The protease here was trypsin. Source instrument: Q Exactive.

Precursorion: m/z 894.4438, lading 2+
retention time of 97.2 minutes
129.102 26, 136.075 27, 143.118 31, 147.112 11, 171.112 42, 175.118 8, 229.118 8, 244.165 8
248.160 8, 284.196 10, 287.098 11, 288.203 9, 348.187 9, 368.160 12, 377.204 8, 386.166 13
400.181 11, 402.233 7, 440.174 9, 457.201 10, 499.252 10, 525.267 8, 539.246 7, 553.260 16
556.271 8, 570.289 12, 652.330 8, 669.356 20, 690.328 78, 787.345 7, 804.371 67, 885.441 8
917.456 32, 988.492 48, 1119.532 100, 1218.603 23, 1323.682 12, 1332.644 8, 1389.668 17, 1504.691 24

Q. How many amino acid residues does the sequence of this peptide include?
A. Residues: 17.

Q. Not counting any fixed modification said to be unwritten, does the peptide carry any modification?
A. No, nothing to report.

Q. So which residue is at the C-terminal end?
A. Lysine, written K.

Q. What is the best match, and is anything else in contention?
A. AVIDGNVMAINPSEETK
Probability: 0.99

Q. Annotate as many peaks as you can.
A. y1 147.112, y2 248.160, y3 377.204, y6 690.328, y7 804.371, y8 917.456, y9 988.492, y10 1119.532, y11 1218.603, y12 1332.644, y13 1389.668, y14 1504.691, b2 171.112, b3 284.196, b6 570.289, b7 669.356, y1-H2O 129.102, y7-NH3 787.345, b6-NH3 553.260, b7-NH3 652.330, a2 143.118, precursor-H2O^2 885.441, internal ID 229.118, internal DGN 287.098, internal DGNV 386.166, internal IDGN 400.181